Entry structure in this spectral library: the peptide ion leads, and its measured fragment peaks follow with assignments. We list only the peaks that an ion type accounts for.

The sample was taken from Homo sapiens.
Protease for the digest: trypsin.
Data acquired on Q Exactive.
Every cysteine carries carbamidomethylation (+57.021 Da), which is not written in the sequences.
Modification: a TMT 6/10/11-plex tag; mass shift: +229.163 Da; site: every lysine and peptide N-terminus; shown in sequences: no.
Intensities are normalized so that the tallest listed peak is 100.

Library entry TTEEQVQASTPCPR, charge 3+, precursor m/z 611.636
230.170 Th, 100 [tag ion]
561.307 Th, 75 [b(3)]
818.407 Th, 73 [b(5)]
690.349 Th, 68 [b(4)]
529.254 Th, 45 [y(4)]
255.145 Th, 40 [y(2)-NH3]
175.119 Th, 39 [y(1)]
788.370 Th, 35 [y(7)]
717.333 Th, 32 [y(6)]
790.412 Th, 31 [a(5)]
272.171 Th, 25 [y(2)]
432.265 Th, 25 [b(2)]
916.427 Th, 25 [y(8)]
662.355 Th, 22 [a(4)]
331.217 Th, 21 [b(1)]
533.312 Th, 16 [a(3)]
512.228 Th, 12 [y(4)-NH3]
899.401 Th, 10 [y(8)-NH3]
630.301 Th, 10 [y(5)]
158.092 Th, 10 [y(1)-NH3]
414.253 Th, 10 [b(2)-H2O]
112.087 Th, 8 [immonium R-NH3]
Probability: 0.99

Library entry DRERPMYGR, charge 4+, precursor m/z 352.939
136.075 Th, 100 [immonium Y]
230.170 Th, 95 [tag ion]
395.203 Th, 76 [y(3)]
175.119 Th, 61 [y(1)]
385.210 Th, 58 [b(4)-NH3^2]
232.140 Th, 54 [y(2)]
317.201 Th, 48 [a(1)]
158.092 Th, 39 [y(1)-NH3]
112.087 Th, 38 [immonium R-NH3]
215.113 Th, 29 [y(2)-NH3]
623.295 Th, 29 [y(5)]
526.243 Th, 24 [y(4)]
345.196 Th, 24 [b(1)]
251.152 Th, 18 [b(2)^2]
378.176 Th, 14 [y(3)-NH3]
315.672 Th, 10 [b(3)^2]
Probability: 0.99

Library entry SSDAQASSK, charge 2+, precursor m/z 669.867
230.170 Th, 100 [tag ion]
519.261 Th, 82 [b(3)]
718.356 Th, 41 [b(5)]
590.297 Th, 26 [b(4)]
621.375 Th, 25 [y(4)]
820.471 Th, 25 [y(6)]
550.339 Th, 23 [y(3)]
376.275 Th, 21 [y(1)]
463.307 Th, 21 [y(2)]
789.391 Th, 19 [b(6)]
690.361 Th, 18 [a(5)]
317.202 Th, 16 [b(1)]
289.207 Th, 15 [a(1)]
749.436 Th, 12 [y(5)]
404.233 Th, 9 [b(2)]
876.424 Th, 9 [b(7)]
761.399 Th, 8 [a(6)]
963.457 Th, 7 [b(8)]
732.406 Th, 7 [y(5)-NH3]
848.432 Th, 6 [a(7)]
1022.528 Th, 5 [y(8)]
376.238 Th, 5 [a(2)]
858.414 Th, 4 [b(7)-H2O]
501.250 Th, 4 [b(3)-H2O]
603.367 Th, 4 [y(4)-H2O]
945.442 Th, 3 [b(8)-H2O]
731.427 Th, 2 [y(5)-H2O]
661.354 Th, 2 [precursor-NH3^2]
660.863 Th, 2 [precursor-H2O^2]
200.102 Th, 2 [internal-AQ]
562.301 Th, 2 [a(4)]
386.224 Th, 2 [b(2)-H2O]
Probability: 0.99

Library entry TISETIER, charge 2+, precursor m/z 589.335
175.119 Th, 100 [y(1)]
230.170 Th, 84 [tag ion]
660.376 Th, 61 [b(4)]
761.423 Th, 51 [b(5)]
331.217 Th, 41 [b(1)]
444.301 Th, 28 [b(2)]
518.293 Th, 26 [y(4)]
743.412 Th, 25 [b(5)-H2O]
531.334 Th, 25 [b(3)]
158.092 Th, 20 [y(1)-NH3]
632.381 Th, 18 [a(4)]
303.223 Th, 18 [a(1)]
734.367 Th, 17 [y(6)]
733.428 Th, 16 [a(5)]
287.135 Th, 15 [y(2)-NH3]
187.144 Th, 14 [internal-TI-CO]
847.450 Th, 13 [y(7)]
300.119 Th, 13 [internal-SET-H2O]
304.161 Th, 13 [y(2)]
318.129 Th, 12 [internal-SET]
112.087 Th, 11 [immonium R-NH3]
513.323 Th, 10 [b(3)-H2O]
215.139 Th, 10 [internal-TI]
217.082 Th, 9 [internal-SE]
642.365 Th, 8 [b(4)-H2O]
416.307 Th, 7 [a(2)]
647.334 Th, 7 [y(5)]
400.219 Th, 7 [y(3)-NH3]
431.214 Th, 6 [internal-ISET]
874.510 Th, 6 [b(6)]
243.134 Th, 5 [internal-IE]
417.245 Th, 5 [y(3)]
199.071 Th, 5 [internal-SE-H2O]
846.512 Th, 5 [a(6)]
580.328 Th, 4 [precursor-H2O^2]
201.123 Th, 4 [internal-IS]
Probability: 0.99

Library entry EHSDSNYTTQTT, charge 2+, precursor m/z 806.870
899.400 Th, 100 [b(6)]
698.329 Th, 92 [b(4)]
136.075 Th, 83 [immonium Y]
230.169 Th, 73 [tag ion]
110.071 Th, 70 [immonium H]
359.211 Th, 58 [b(1)]
496.271 Th, 53 [b(2)]
450.206 Th, 44 [b(6)^2]
441.200 Th, 39 [b(6)-H2O^2]
1034.472 Th, 31 [a(7)]
230.113 Th, 26 [internal-TQ]
212.102 Th, 26 [internal-TQ-H2O]
331.218 Th, 25 [a(1)]
785.362 Th, 24 [b(5)]
331.160 Th, 23 [y(3)-H2O]
1062.467 Th, 22 [b(7)]
120.065 Th, 21 [y(1)]
583.302 Th, 20 [b(3)]
531.735 Th, 16 [b(7)^2]
1145.501 Th, 16 [b(8)-H2O]
203.102 Th, 16 [y(2)-H2O]
881.396 Th, 16 [b(6)-H2O]
468.276 Th, 15 [a(2)]
203.066 Th, 12 [internal-SD]
441.695 Th, 11 [b(6)-NH3^2]
757.362 Th, 10 [a(5)]
202.118 Th, 10 [internal-TQ-CO]
573.256 Th, 10 [b(8)-H2O^2]
Probability: 0.99